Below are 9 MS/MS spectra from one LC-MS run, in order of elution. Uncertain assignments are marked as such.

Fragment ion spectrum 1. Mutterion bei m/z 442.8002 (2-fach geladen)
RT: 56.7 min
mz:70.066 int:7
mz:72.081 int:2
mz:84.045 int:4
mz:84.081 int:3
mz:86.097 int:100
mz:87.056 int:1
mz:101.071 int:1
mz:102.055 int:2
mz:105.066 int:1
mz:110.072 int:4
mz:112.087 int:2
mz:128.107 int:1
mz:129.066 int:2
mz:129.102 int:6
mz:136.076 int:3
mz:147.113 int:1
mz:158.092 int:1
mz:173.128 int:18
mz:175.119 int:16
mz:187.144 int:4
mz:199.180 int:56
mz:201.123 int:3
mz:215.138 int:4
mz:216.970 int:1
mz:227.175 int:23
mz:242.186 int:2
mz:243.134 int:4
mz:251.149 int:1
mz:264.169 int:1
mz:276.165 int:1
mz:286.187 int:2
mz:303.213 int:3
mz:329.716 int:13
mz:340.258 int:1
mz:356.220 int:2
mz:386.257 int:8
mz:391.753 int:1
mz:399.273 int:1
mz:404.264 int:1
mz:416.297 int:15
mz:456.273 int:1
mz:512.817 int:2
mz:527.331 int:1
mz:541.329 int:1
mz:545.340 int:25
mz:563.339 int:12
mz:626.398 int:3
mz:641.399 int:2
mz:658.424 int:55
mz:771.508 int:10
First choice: not identified

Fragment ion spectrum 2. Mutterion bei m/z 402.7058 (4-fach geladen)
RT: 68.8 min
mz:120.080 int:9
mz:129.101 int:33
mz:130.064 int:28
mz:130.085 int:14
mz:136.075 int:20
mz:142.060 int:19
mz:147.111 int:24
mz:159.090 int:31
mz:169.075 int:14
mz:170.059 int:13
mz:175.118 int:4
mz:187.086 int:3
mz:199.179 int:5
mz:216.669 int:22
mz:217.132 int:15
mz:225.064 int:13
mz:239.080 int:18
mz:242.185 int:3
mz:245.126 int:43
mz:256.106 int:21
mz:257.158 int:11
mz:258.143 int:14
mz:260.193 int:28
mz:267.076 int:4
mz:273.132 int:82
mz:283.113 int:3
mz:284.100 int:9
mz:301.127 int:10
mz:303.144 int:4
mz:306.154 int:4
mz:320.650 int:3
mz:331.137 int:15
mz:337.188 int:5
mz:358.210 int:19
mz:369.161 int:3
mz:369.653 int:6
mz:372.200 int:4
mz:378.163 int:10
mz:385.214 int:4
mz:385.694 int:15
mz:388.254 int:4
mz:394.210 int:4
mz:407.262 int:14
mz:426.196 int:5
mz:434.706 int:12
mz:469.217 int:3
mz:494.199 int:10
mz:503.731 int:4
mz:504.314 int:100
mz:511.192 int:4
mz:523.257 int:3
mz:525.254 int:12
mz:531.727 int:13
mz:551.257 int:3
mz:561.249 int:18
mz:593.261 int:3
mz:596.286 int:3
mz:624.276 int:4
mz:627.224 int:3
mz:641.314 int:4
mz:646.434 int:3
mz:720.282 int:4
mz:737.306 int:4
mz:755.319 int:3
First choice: NIHYVIIDDVIQK with a calcium ion in place of two protons (+37.947 Da); the site is not settled
Match probability: 0.90
Protein: BMP family protein (lpp, Q4U3W7)
Fragment matches: 147.11 -> y1, 388.25 -> y3, 320.65 -> y5^2, 755.32 -> y6, 378.16 -> y6^2, 434.71 -> y7^2, 561.25 -> b9^2, 129.10 -> y1-H2O, 130.09 -> y1-NH3, 257.16 -> y2-H2O, 258.14 -> y2-NH3, 737.31 -> y6-H2O, 369.16 -> y6-H2O^2, 369.65 -> y6-NH3^2, 426.20 -> y7-NH3^2, 136.08 -> imm. Y

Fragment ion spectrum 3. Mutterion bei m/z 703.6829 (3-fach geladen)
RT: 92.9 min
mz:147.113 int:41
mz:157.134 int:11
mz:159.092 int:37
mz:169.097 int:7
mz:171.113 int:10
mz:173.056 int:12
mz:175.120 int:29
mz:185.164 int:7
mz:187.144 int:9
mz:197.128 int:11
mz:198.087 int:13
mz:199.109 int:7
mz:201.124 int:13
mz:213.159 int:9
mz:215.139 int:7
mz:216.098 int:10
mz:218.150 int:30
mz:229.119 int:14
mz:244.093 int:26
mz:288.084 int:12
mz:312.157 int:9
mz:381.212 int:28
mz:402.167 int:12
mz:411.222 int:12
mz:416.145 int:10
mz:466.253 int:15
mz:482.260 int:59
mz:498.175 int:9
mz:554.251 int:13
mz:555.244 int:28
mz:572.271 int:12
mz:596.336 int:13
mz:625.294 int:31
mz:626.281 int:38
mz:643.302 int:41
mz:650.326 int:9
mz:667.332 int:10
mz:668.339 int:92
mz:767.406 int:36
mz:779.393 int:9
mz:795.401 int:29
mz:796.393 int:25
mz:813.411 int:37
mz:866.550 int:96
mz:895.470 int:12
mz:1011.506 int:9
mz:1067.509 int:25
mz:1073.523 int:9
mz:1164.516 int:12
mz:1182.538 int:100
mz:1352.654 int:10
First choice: QLSQDALGIN(+0.98)GDQVWTYAK with an M+1 precursor
Match probability: 0.90
Formula: C93H142N24O32 | Cleavages seen: 13 of 18 | Protein: Dextranase (dexA, Q54443)
Fragment matches: 147.11 -> y1, 218.15 -> y2, 381.21 -> y3, 482.26 -> y4, 668.34 -> y5, 767.41 -> y6, 895.47 -> y7, 1067.51 -> y9, 1182.54 -> y10, 1352.65 -> y12, 572.27 -> b5, 643.30 -> b6, 813.41 -> b8, 201.12 -> y2-NH3, 650.33 -> y5-H2O, 1164.52 -> y10-H2O, 312.16 -> b3-NH3, 554.25 -> b5-H2O, 555.24 -> b5-NH3, 625.29 -> b6-H2O, 626.28 -> b6-NH3, 795.40 -> b8-H2O, 796.39 -> b8-NH3, 171.11 -> internal LG, 173.06 -> internal N(+0.98)G, 198.09 -> internal SQ-H2O, 216.10 -> internal SQ, 229.12 -> internal IN(+0.98), 244.09 -> internal QD, 288.08 -> internal N(+0.98)GD, 159.09 -> imm. W

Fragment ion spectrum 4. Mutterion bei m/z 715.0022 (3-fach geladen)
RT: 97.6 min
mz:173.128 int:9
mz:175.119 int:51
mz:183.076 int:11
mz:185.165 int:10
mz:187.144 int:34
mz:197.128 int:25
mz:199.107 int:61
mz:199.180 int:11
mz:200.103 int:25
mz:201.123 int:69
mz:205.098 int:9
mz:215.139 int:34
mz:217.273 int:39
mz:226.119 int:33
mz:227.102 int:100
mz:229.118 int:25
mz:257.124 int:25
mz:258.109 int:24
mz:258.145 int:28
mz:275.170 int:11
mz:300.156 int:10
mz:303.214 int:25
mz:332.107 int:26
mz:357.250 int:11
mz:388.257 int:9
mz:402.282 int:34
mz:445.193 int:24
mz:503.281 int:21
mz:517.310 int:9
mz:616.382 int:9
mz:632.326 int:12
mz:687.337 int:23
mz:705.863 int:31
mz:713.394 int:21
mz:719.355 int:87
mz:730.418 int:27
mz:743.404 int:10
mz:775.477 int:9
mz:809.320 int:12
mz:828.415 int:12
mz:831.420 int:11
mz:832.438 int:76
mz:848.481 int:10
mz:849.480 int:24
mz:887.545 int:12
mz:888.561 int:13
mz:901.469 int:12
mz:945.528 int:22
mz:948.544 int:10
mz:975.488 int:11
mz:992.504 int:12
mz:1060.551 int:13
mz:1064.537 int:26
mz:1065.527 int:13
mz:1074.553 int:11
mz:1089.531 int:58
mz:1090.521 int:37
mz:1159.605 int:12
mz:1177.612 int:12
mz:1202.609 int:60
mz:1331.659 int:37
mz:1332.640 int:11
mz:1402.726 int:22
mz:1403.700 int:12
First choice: IDDQSSYMQEIISEDIQK with an M+1 precursor
Match probability: 0.99
Formula: C90H144N22O36S | Cleavages seen: 11 of 17 | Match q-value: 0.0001 | Protein: ATP-dependent Clp protease ATP-binding subunit ClpX (clpX, Q8DUI0)
Fragment matches: 275.17 -> y2, 388.26 -> y3, 503.28 -> y4, 632.33 -> y5, 719.36 -> y6, 832.44 -> y7, 945.53 -> y8, 1074.55 -> y9, 1202.61 -> y10, 229.12 -> b2, 809.32 -> b7, 258.15 -> y2-NH3, 201.12 -> a2, 332.11 -> internal SED, 445.19 -> internal ISED

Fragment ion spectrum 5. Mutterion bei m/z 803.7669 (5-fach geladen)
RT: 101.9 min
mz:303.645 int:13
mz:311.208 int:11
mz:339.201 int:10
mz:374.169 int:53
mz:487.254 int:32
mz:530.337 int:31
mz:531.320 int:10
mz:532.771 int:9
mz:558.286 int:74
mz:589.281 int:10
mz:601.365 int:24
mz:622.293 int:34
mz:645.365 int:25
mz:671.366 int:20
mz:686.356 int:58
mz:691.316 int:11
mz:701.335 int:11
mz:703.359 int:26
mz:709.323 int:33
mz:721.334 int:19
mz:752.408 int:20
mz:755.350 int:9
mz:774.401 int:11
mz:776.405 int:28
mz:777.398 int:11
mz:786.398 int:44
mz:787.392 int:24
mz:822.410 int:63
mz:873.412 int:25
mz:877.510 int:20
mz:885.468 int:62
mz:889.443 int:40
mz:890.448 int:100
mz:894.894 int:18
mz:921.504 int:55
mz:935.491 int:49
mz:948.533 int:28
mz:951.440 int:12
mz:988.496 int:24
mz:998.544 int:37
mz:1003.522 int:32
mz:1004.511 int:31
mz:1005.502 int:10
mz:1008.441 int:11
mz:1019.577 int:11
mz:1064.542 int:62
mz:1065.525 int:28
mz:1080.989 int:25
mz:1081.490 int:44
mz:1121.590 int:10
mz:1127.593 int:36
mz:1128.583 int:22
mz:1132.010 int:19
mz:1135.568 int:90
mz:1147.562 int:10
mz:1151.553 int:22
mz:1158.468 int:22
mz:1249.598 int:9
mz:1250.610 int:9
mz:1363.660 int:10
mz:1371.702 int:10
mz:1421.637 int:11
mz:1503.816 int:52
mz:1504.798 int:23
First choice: AANDHLSILEAWSDNDTPYLHDDGDN(+0.98)MINMDNKLR
Match probability: 0.90
Not ruled out: AANDHLSILEAWSDNDTPYLHDDGDNMINMDNKLR with an M+1 precursor - 0.05
Formula: C169H256N48O62S2 | Cleavages seen: 17 of 34 | Protein: Glucosyltransferase-I (gtfB, P08987)
Fragment matches under the best match: 530.34 -> y4, 645.37 -> y5, 776.41 -> y6, 890.45 -> y7, 1003.52 -> y8, 1249.60 -> y10, 1421.64 -> y12, 894.89 -> y15^2, 951.44 -> y16^2, 1081.49 -> y18^2, 721.33 -> y18^3, 1132.01 -> y19^2, 622.29 -> b6, 709.32 -> b7, 822.41 -> b8, 935.49 -> b9, 1064.54 -> b10, 532.77 -> b10^2, 1135.57 -> b11, 873.41 -> y7-NH3, 691.32 -> b7-H2O, 1250.61 -> y10 isotope

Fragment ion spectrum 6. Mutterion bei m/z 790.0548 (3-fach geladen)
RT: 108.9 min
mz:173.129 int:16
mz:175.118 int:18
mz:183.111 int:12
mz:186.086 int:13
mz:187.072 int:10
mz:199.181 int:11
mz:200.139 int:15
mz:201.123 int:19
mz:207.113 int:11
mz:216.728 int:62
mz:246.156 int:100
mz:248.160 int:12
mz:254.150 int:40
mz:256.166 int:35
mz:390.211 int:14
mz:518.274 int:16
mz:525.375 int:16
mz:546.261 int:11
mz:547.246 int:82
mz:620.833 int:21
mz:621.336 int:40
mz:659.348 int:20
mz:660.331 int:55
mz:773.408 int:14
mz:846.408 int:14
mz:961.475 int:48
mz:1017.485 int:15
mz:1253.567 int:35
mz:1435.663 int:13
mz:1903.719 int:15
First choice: GTIFVNPGTEVYEGMIIGEN(+0.98)AR
Match probability: 0.90
Formula: C104H162N26O35S | Cleavages seen: 7 of 21 | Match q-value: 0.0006 | Protein: Large ribosomal subunit assembly factor BipA (typA, A0AAX1JZJ9)
Fragment matches: 175.12 -> y1, 246.16 -> y2, 547.25 -> y5, 660.33 -> y6, 773.41 -> y7, 961.48 -> y9, 1253.57 -> y11, 254.15 -> b3-H2O, 187.07 -> internal EG

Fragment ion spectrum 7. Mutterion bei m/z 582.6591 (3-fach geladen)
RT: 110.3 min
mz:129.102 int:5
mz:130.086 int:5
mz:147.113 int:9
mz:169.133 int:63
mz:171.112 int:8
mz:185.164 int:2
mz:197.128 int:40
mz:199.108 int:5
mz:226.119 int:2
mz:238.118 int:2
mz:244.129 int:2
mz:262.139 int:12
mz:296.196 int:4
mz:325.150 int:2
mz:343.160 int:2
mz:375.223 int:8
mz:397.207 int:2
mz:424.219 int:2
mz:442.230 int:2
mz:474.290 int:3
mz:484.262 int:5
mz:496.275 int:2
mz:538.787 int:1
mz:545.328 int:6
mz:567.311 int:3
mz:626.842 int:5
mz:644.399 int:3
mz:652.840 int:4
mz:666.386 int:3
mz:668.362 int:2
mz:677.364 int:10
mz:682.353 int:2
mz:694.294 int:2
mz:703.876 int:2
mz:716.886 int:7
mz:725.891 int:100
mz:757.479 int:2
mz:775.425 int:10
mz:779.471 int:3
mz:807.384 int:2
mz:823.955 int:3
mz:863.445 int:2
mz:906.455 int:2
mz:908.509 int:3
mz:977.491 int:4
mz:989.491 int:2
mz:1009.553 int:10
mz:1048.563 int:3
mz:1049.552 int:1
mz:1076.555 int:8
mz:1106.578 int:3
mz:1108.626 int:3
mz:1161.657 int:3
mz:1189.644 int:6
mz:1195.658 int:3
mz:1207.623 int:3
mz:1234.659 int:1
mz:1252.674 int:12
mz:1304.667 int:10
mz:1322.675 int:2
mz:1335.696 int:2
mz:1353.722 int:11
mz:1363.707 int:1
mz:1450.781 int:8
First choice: VPVPTGSVTELVAVLDK with a sodium ion in place of a proton (+21.982 Da); the site is not settled
Match probability: 0.90
Protein: Glyceraldehyde-3-phosphate dehydrogenase (gapC, Q8DVV3)
Fragment matches: 147.11 -> y1, 262.14 -> y2, 375.22 -> y3, 474.29 -> y4, 545.33 -> y5, 644.40 -> y6, 757.48 -> y7, 908.51 -> y8, 1009.55 -> y9, 1108.63 -> y10, 1195.66 -> y11, 1252.67 -> y12, 626.84 -> y12^2, 1353.72 -> y13, 677.36 -> y13^2, 1450.78 -> y14, 725.89 -> y14^2, 484.26 -> y14^3, 775.43 -> y15^2, 823.96 -> y16^2, 197.13 -> b2, 296.20 -> b3, 989.49 -> b10, 129.10 -> y1-H2O, 130.09 -> y1-NH3, 244.13 -> y2-H2O, 496.28 -> y9-H2O^2, 1234.66 -> y12-H2O, 668.36 -> y13-H2O^2, 716.89 -> y14-H2O^2, 169.13 -> a2, 171.11 -> internal VA, 199.11 -> internal PT, 343.16 -> internal PTGS, 442.23 -> internal PTGSV

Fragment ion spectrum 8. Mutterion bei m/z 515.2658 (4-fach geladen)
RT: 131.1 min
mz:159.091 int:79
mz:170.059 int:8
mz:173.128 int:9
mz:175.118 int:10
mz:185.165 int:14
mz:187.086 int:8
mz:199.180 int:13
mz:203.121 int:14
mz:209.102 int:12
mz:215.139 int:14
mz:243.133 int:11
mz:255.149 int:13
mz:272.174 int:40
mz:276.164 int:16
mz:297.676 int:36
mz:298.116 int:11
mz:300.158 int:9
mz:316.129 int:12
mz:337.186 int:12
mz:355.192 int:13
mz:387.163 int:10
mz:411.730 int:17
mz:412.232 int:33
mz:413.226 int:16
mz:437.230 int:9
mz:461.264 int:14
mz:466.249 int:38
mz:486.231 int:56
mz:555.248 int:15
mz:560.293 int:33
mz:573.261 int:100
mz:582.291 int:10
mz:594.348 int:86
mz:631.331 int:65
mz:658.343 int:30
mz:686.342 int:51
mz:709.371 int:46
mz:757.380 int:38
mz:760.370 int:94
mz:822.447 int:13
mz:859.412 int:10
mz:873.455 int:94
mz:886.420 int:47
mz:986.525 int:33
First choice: DRVDSIAEWLLEAFHTR
Match probability: 0.99
Formula: C92H140N26O28 | Cleavages seen: 13 of 16 | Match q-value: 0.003 | Protein: Formate acetyltransferase (pfl, Q59934)
Fragment matches: 175.12 -> y1, 276.16 -> y2, 413.23 -> y3, 560.29 -> y4, 631.33 -> y5, 760.37 -> y6, 873.46 -> y7, 437.23 -> y7^2, 986.53 -> y8, 486.23 -> b4, 573.26 -> b5, 686.34 -> b6, 757.38 -> b7, 886.42 -> b8, 555.25 -> b5-H2O, 215.14 -> internal LE-CO, 243.13 -> internal LE, 298.12 -> internal EW-H2O, 316.13 -> internal EW, 387.16 -> internal AEW, 159.09 -> imm. W

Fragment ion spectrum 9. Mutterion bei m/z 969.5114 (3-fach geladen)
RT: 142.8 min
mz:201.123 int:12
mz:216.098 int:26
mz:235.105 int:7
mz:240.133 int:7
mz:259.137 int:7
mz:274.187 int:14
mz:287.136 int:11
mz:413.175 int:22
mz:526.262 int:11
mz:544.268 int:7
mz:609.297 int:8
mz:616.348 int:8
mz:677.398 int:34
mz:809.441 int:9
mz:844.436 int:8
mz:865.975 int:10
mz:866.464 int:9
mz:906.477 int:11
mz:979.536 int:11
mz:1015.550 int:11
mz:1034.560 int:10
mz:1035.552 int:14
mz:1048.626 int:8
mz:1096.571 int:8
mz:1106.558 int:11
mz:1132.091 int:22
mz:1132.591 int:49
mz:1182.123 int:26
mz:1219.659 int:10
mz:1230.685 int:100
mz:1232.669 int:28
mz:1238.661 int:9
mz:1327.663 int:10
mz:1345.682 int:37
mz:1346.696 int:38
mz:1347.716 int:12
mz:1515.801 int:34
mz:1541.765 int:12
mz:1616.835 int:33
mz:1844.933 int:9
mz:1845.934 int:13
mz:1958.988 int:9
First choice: unknown

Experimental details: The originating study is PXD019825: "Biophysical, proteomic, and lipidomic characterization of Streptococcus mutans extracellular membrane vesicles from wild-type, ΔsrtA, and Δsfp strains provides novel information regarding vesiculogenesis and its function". Organism(s): Streptococcus mutans serotype C. Experimental condition: material: cytoplasmic membrane; medium: Terleckyj defined medium; genotype: srtA deletion. The digest was prepared with trypsin. Instrument | Q Exactive HF.